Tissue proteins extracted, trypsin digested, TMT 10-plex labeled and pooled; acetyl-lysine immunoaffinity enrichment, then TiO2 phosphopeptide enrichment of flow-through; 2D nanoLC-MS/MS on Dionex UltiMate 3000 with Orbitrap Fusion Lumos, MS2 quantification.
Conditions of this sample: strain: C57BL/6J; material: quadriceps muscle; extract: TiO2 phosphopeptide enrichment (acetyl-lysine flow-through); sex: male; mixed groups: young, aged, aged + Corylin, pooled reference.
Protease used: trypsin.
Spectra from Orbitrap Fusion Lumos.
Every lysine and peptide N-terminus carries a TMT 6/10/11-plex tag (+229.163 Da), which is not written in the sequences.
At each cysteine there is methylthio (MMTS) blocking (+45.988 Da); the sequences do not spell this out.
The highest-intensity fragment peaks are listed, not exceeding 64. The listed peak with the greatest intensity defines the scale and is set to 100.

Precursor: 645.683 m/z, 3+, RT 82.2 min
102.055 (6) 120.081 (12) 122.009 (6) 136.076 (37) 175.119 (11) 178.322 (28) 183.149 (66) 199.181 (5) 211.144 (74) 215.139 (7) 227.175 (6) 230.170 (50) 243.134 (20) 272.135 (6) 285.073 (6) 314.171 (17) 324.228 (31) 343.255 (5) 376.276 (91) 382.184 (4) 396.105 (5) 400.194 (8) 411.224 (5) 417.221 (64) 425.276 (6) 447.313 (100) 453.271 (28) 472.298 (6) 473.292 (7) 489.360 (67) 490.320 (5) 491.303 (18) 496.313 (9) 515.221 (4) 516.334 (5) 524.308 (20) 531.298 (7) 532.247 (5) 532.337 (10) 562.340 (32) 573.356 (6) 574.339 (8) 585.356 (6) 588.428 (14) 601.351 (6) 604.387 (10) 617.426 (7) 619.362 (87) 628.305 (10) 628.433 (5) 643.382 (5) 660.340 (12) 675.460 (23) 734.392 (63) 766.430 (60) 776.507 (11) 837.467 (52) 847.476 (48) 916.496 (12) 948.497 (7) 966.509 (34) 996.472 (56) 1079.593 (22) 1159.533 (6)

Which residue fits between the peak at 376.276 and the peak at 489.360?
The gap equals 113.084 and corresponds to leucine or isoleucine (L/I), which has a residue mass of 113.084.

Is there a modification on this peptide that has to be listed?
No.

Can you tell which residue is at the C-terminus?
K = lysine.

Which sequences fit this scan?
IEFDICYTSVLK (firm)

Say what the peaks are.
y1 +K = 376.276, y2 +L = 489.360, y3 +V = 588.428, y4 +S = 675.460, y5 +T = 776.507, b1 +I = 343.255, b2 +E = 472.298, b3 +F = 619.362, b4 +D = 734.392, b5 +I = 847.476, b6 +C = 996.472, b7 +Y = 1159.533, b3-H2O = 601.351, Imm-E = 102.055, Imm-F = 120.081, Imm-Y = 136.076, cleaved tag = 230.170

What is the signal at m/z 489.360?
The peak at m/z 489.360 is the ion y2, which here means the last 2 residues (LK), charge 1+.

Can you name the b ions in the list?
b1, b2, b3, b4, b5, b6 and b7.